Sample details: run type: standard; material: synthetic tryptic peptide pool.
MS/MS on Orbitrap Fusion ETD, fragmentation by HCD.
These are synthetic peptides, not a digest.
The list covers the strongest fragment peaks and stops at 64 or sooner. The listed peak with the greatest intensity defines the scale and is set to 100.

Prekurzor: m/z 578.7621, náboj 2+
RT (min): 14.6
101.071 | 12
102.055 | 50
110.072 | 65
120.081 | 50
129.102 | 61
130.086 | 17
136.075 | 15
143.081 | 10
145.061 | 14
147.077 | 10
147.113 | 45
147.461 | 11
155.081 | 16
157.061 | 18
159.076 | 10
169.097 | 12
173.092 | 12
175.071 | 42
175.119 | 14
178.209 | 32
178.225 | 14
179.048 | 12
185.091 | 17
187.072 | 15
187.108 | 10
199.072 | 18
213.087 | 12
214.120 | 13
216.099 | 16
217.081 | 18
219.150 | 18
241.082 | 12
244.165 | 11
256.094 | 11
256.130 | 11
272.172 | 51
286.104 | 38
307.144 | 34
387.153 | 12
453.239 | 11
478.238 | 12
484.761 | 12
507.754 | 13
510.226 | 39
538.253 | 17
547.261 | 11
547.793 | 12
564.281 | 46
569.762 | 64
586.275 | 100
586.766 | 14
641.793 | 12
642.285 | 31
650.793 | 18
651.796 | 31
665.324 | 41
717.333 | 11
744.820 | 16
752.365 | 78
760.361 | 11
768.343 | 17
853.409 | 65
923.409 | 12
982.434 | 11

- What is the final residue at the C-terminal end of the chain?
  Lysine [K].

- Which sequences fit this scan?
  {"SSETSTGSLC[+57.0215]K": 0.99}

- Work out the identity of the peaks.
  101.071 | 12 ?
102.055 | 50 E immonium
110.072 | 65 ?
120.081 | 50 ?
129.102 | 61 y1-H2O
130.086 | 17 y1-NH3
136.075 | 15 ?
143.081 | 10 ?
145.061 | 14 ?
147.077 | 10 a2
147.113 | 45 y1
147.461 | 11 ?
155.081 | 16 ?
157.061 | 18 b2-H2O
159.076 | 10 ?
169.097 | 12 ?
173.092 | 12 ?
175.071 | 42 b2
175.119 | 14 ?
178.209 | 32 ?
178.225 | 14 ?
179.048 | 12 ?
185.091 | 17 ?
187.072 | 15 ?
187.108 | 10 ?
199.072 | 18 ?
213.087 | 12 ?
214.120 | 13 ?
216.099 | 16 ?
217.081 | 18 ?
219.150 | 18 ?
241.082 | 12 ?
244.165 | 11 ?
256.094 | 11 ?
256.130 | 11 ?
272.172 | 51 ?
286.104 | 38 b3-H2O
307.144 | 34 y2
387.153 | 12 b4-H2O
453.239 | 11 ?
478.238 | 12 ?
484.761 | 12 ?
507.754 | 13 ?
510.226 | 39 ?
538.253 | 17 ?
547.261 | 11 ?
547.793 | 12 ?
564.281 | 46 y5
569.762 | 64 ?
586.275 | 100 ?
586.766 | 14 ?
641.793 | 12 ?
642.285 | 31 ?
650.793 | 18 ?
651.796 | 31 ?
665.324 | 41 y6
717.333 | 11 ?
744.820 | 16 ?
752.365 | 78 y7
760.361 | 11 ?
768.343 | 17 ?
853.409 | 65 y8
923.409 | 12 ?
982.434 | 11 ?